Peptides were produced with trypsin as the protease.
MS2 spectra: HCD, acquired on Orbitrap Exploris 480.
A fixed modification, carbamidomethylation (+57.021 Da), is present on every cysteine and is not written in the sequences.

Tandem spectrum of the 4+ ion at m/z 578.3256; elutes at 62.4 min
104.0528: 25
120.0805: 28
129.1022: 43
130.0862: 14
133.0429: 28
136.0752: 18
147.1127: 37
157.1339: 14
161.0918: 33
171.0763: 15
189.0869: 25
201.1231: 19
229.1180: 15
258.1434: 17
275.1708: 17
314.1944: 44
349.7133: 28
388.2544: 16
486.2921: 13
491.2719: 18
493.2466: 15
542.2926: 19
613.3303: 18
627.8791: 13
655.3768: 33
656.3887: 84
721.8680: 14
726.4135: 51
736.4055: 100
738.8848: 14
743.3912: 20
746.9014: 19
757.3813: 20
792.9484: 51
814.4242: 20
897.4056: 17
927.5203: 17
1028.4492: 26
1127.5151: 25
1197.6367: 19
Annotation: y1-H2O 129.1022, y1-NH3 130.0862, imm C(cam) 133.0429, y1 147.1127, y2-NH3 258.1434, y2 275.1708, y3 388.2544, y13+++ 491.2719, b5 542.2926, y11++ 627.8791, b6 655.3768, y12++ 656.3887, b7 726.4135, y13++ 736.4055, y14++ 792.9484
Proposed peptide: LGKENIALCGSSNRPIIVLQK (0.90)
Modified residues: only the fixed ones
Formula: C100H176N30O30S
Calculated mass: 2309.2889 Da
Explained intensity: 51%
Cleavages seen: 9 of 20
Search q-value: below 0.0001
Observed mass: 2309.273 Da